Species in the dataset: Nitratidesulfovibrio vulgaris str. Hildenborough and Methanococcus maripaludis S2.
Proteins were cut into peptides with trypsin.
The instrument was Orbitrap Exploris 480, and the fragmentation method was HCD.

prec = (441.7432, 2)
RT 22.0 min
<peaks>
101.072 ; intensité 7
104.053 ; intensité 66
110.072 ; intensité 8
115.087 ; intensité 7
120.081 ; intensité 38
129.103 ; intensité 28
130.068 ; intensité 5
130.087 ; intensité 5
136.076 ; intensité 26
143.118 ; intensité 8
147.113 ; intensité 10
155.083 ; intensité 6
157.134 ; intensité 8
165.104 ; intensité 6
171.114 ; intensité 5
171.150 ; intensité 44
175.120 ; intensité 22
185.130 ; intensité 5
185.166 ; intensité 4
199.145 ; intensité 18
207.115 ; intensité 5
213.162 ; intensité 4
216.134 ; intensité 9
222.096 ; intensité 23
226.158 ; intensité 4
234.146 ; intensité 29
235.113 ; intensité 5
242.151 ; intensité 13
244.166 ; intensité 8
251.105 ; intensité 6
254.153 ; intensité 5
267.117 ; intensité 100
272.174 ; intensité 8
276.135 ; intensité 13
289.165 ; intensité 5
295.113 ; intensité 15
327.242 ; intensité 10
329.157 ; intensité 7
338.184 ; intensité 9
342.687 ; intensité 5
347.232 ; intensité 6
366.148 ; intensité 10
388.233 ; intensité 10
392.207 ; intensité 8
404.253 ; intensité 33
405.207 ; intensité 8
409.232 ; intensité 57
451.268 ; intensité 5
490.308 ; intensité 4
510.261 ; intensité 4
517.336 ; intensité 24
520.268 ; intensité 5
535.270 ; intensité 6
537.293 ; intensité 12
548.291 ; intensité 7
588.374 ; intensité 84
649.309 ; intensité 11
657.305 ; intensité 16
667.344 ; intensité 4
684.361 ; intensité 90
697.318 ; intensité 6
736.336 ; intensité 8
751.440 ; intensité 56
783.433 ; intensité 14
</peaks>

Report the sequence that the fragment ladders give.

The precursor ion (m/z 441.7432, charge 2+) has a neutral mass of 881.472 Da.

y ions, from the C-terminus, starting at water plus a proton (19.018):
y1 147.113: +128.095 = K
y2 234.146: +87.033 = S
y3 347.232: +113.086 = L/I
y4 404.253: +57.021 = G
y5 517.336: +113.083 = L/I
y6 588.374: +71.038 = A
y7 751.440: +163.066 = Y
Between the last y ion and the whole peptide (MH+): 131.04 = M

b ions: N-terminus first, starting mass one proton (1.007):
b2 295.113: +294.106 = possibly F + M(+15.99), or M + Y (order not shown)
b3 366.148: +71.035 = A

The sequence assigned to this spectrum is MYAIGISK, and its computed mass is 881.468 Da. Telling L from I takes more than these masses.

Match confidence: 0.99
Labelled peaks: 147.113 [y1]; 234.146 [y2]; 347.232 [y3]; 404.253 [y4]; 517.336 [y5]; 588.374 [y6]; 751.440 [y7]; 295.113 [b2]; 366.148 [b3]; 129.103 [y1-H2O]; 130.087 [y1-NH3]; 216.134 [y2-H2O]; 267.117 [a2]; 143.118 [int. IG-CO]; 157.134 [int. AI-CO]; 171.114 [int. IG]; 185.130 [int. AI]; 242.151 [int. AIG]; 104.053 [imm M]; 136.076 [imm Y]